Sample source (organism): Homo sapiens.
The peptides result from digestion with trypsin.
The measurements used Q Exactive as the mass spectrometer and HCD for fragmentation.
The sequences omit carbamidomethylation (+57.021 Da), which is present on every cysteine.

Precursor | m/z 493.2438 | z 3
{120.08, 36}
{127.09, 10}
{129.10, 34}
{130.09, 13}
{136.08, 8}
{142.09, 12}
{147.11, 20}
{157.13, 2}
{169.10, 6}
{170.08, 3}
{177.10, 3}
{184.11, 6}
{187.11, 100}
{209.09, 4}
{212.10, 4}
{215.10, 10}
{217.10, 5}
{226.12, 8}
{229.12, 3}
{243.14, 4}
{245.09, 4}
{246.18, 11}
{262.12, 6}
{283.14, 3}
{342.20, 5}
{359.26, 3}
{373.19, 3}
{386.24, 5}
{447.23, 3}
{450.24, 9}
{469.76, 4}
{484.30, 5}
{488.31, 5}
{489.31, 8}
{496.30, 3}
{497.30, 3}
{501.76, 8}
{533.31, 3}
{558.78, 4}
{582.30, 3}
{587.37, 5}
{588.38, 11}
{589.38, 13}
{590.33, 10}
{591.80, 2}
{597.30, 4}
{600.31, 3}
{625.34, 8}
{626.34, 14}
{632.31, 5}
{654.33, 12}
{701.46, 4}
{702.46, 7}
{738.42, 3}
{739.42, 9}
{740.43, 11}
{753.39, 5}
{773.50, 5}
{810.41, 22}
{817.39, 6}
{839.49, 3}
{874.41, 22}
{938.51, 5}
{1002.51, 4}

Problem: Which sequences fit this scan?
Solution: DVFNKGYGFGM[+15.9949]VK, probability 0.99

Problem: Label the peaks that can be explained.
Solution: 147.11 = y(1); 246.18 = y(2); 450.24 = y(4); 597.30 = y(5); 654.33 = y(6); 817.39 = y(7); 874.41 = y(8); 1002.51 = y(9); 501.76 = y(9)(2+); 558.78 = y(10)(2+); 632.31 = y(11)(2+); 215.10 = b(2); 129.10 = y(1)-18; 130.09 = y(1)-17; 386.24 = y(4)-64; 533.31 = y(5)-64; 590.33 = y(6)-64; 753.39 = y(7)-64; 810.41 = y(8)-64; 938.51 = y(9)-64; 469.76 = y(9)-64(2+); 600.31 = y(11)-64(2+); 187.11 = a(2); 243.14 = internal NK; 262.12 = internal FN; 447.23 = internal FNKG; 120.08 = imm(F); 136.08 = imm(Y)

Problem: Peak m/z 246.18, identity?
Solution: m/z 246.18 is identified as y(2), representing the last 2 residues (VK), charge 1+.

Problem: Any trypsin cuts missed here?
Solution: The peptide has 1, after K5.